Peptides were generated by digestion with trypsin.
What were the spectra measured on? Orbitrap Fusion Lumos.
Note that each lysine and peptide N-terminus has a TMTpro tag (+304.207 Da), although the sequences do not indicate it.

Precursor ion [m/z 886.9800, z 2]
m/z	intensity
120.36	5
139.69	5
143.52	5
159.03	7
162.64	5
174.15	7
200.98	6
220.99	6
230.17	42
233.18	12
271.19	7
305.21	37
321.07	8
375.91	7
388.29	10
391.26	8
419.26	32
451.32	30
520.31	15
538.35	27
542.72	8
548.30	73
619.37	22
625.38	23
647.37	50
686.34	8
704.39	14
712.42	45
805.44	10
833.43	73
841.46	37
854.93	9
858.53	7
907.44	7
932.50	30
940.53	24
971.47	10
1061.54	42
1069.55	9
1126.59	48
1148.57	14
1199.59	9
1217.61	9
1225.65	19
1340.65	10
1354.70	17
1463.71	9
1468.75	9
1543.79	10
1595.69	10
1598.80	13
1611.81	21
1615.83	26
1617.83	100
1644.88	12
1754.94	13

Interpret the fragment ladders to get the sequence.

The neutral mass of the precursor (m/z 886.9800, 2+) is 1771.945 Da.

From the C-terminus, the y series, with water plus one proton (19.018) as its origin:
y1 451.32: +432.30 = K(+304.21)
y2 538.35: +87.03 = S
y3 625.38: +87.03 = S
y4 712.42: +87.04 = S
y5 841.46: +129.04 = E
y6 940.53: +99.07 = V
y ion 1126.59: +186.06 = a gap that fits W, or A + D, or E + G (order open)
y ion 1225.65: +99.06 = V
y ion 1354.70: +129.05 = E
End of the y ladder to MH+: 418.25 = N with the terminal +304.21

b series, read from the N-terminus, beginning at a proton (1.007):
b1 419.26: +418.25 = N with the terminal +304.21
b2 548.30: +129.04 = E
b3 647.37: +99.07 = V
b4 704.39: +57.02 = G
b5 833.43: +129.04 = E
b6 932.50: +99.07 = V
b7 1061.54: +129.04 = E
b8 1148.57: +87.03 = S
From the last b ion to the whole peptide (MH+ - H2O): 606.37 = a gap, not read here

Answer: the peptide is NEVGEVESSSK, with calculated mass 1771.945 Da.

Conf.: 0.99
Fragment ions: 305.21 intact tag, 391.26 a1, 419.26 b1, 451.32 y1, 520.31 a2, 538.35 y2, 548.30 b2, 619.37 a3, 625.38 y3, 647.37 b3, 704.39 b4, 712.42 y4, 805.44 a5, 833.43 b5, 841.46 y5, 932.50 b6, 940.53 y6, 1061.54 b7, 1126.59 y8, 1148.57 b8, 1217.61 b9-H2O, 1225.65 y9, 1354.70 y10